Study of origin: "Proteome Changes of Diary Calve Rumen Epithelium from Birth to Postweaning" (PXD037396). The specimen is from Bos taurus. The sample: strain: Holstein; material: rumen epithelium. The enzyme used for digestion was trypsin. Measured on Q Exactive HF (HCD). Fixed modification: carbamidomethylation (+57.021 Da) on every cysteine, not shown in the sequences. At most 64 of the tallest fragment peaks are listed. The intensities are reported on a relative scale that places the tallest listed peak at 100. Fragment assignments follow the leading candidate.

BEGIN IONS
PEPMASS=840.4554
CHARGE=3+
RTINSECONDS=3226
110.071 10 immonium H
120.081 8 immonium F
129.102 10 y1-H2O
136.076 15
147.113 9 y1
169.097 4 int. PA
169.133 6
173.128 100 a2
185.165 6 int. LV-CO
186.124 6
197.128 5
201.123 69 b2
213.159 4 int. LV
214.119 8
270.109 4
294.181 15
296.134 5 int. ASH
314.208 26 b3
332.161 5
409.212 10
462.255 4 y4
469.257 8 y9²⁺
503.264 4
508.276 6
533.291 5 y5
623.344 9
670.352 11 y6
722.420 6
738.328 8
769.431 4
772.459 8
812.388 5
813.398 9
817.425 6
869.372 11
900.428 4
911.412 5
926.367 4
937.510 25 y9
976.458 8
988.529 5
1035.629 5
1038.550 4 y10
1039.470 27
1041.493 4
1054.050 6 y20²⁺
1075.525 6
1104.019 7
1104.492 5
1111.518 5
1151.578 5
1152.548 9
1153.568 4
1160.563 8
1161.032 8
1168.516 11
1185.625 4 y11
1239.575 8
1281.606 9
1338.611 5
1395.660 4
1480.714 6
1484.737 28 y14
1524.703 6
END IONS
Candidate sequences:
* SLLVTLASHLPSDFTPAVHASLDK [0.99]
Modifications: none; Formula: C114H183N29O35; Calculated mass: 2518.3431 Da; Backbone bonds with an ion: 11 of 23; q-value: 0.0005; Neutral mass: 2518.344 Da